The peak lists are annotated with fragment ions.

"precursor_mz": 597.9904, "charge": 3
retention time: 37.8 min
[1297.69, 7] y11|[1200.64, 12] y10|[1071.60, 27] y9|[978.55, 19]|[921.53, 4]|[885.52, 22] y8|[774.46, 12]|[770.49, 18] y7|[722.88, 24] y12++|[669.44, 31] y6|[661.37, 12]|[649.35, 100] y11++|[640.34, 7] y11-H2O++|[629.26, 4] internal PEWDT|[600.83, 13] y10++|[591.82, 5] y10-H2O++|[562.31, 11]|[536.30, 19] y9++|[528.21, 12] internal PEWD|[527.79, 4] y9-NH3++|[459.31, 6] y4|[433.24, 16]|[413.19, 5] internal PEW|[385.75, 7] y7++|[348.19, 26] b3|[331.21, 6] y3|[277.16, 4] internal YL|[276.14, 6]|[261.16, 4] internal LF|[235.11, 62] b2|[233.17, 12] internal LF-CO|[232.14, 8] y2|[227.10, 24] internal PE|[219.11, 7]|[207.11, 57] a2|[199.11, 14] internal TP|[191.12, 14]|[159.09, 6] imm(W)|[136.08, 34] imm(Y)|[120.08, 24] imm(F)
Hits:
1. AYLFPEWDTPIKVGR	99%
PTMs: none
Formula: C86H126N20O22
Mass error: +7.7 ppm
Share of listed intensity explained: 86%
Backbone bonds with an ion: 11 of 14
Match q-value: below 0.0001
Looks chimeric with: AFGFLVGQVMK, 2+, precursor 598.83. Ions: 219.11 b2; 276.14 b3; 562.31 y5; 661.37 y6; 774.46 y7; 921.53 y8; 978.55 y9

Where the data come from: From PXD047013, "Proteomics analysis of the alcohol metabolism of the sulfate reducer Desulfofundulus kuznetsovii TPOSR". Organism(s): Desulfofundulus sp. TPOSR. Experimental condition: strain: TPOSR (DSM 110707); genome: GCF_011393055.1; material: cells; treatment: lactate (20 mM) as electron donor; time: mid-exponential phase. Digest: trypsin. Spectra were acquired by HCD fragmentation; the instrument was Orbitrap Exploris 480.